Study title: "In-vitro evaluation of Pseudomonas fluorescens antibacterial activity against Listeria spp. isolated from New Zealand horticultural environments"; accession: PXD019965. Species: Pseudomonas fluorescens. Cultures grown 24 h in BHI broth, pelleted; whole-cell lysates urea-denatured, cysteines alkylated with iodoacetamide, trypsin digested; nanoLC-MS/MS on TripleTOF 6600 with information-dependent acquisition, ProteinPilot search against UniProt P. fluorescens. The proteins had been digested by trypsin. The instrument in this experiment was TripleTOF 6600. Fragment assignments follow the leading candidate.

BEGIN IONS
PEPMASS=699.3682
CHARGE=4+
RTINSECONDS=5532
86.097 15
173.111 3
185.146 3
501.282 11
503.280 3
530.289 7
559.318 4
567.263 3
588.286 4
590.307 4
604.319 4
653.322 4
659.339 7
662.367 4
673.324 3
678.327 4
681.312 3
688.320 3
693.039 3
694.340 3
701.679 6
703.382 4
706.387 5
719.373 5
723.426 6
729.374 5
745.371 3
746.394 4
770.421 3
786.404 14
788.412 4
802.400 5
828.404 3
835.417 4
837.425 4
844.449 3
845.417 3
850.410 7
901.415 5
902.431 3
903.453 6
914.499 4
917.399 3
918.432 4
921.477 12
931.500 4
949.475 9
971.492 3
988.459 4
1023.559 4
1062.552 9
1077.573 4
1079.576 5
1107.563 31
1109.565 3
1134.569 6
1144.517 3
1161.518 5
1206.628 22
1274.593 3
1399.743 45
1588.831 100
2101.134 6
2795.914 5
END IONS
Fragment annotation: y5 at 559.318, y6 +F at 706.387, y7 +E at 835.417, y8 +N at 949.475, y9 +L at 1062.552, y13(2+) at 746.394, y14 +P at 1588.831, y14(3+) at 530.289, y15(2+) +V at 844.449, b9 at 921.477, b10 +W at 1107.563, b11 +V at 1206.628, y14-17(2+) at 786.404, b9-18 at 903.453, b17-18(2+) at 914.499, b20-18(2+) at 1109.565, imm. L/I at 86.097
Best candidate: VAQLHIDSGWVPAETKLNEFEAAIR (probable)
Molecular formula: C126H196N34O38; Precursor mass error: -0.5 ppm; Explained intensity: 51%; Bond coverage: 9 of 24; Measured neutral mass: 2793.444 Da